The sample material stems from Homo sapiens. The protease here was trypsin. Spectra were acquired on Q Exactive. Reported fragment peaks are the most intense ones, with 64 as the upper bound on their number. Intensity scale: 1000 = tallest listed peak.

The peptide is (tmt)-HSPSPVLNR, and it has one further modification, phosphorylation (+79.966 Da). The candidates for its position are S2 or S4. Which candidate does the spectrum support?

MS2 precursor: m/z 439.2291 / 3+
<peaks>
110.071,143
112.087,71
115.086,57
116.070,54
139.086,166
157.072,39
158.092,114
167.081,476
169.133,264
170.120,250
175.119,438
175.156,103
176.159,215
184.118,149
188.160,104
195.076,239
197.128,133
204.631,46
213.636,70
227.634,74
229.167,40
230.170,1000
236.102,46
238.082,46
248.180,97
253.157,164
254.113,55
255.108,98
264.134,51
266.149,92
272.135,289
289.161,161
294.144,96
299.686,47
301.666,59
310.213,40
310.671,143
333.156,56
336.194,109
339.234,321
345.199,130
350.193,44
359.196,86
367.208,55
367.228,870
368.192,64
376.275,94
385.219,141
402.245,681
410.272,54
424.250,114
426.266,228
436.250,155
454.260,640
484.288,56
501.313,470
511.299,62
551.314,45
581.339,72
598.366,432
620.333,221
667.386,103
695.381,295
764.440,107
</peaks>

The signal assigned to b2^2 at 227.634, b2 at 454.260 and b3 at 551.314 is compatible with S4 and not with S2. With the modification at S4, the peptide reads (tmt)-HSPS(ph)PVLNR.

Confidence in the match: very high
What each peak is: 230.170 [whole tag]; 367.228 [b1]; 402.245 [y3]; 454.260 [b2]; 501.313 [y4]; 175.119 [y1]; 598.366 [y5]; 339.234 [a1]; 272.135 [y2-NH3]; 169.133 [int(PV-CO)]; 426.266 [a2]; 620.333 [b4-H3PO4]; 289.161 [y2]; 436.250 [b2-H2O]; 184.118 [b1^2]; 110.071 [H immonium]; 310.671 [b4-H3PO4^2]; 385.219 [y3-NH3]; 197.128 [int(PV)]; 158.092 [y1-NH3]; 764.440 [y7-H3PO4]; 667.386 [y6-H3PO4]; 359.196 [b5-H3PO4^2]; 227.634 [b2^2]; 581.339 [y5-NH3]; 112.087 [R-NH3 immonium]; 484.288 [y4-NH3]; 299.686 [y5^2]; 551.314 [b3]; 310.213 [int(PVL)]